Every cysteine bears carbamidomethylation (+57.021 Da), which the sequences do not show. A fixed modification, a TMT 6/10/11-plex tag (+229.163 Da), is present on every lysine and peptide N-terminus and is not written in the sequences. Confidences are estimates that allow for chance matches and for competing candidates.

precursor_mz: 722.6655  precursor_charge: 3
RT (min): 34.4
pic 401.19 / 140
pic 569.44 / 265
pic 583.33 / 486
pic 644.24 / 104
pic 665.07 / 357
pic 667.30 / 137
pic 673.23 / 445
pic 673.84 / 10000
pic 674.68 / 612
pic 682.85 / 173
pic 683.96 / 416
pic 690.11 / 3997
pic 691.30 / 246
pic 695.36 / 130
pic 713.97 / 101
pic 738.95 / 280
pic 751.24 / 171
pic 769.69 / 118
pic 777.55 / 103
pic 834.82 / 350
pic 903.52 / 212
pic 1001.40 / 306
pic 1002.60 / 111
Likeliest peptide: GSNSDSPPGHPAPAPS(ph)PER, probability 90%
Mods: phosphorylation on S16
Theoretical neutral mass: 2164.9742 Da
Share of listed intensity explained: 33%
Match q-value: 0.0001
Protein: Ankyrin repeat domain-containing protein 63 (Ankrd63, A2ARS0)
Species: Mus musculus
Order not shown by the fragments: G1-D5, S6-H10, P11-A14, P15-R19
Identified fragments: y5+ 665.07, y9+ 1001.40, y14++ 738.95, b10++ 583.33, y9-H3PO4+ 903.52, b5-NH3+ 673.23, b16-H3PO4++ 834.82, parent-H3PO4+++ 690.11

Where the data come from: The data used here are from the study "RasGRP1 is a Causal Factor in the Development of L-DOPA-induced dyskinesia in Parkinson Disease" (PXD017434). Sample: Mus musculus. The study asks how striatal RasGRP1 contributes to L-DOPA-induced dyskinesia in a 6-hydroxydopamine lesioned mouse model of Parkinson disease. Striatum from wild type and RasGRP1 knockout mice treated with L-DOPA was analysed by TMT-labelled phosphoproteomics, with both genotypes multiplexed in each plex. enzyme=trypsin. Peptides were fragmented with CID and the spectra were recorded on Orbitrap Fusion. Fragment tolerance: 0.5 m/z.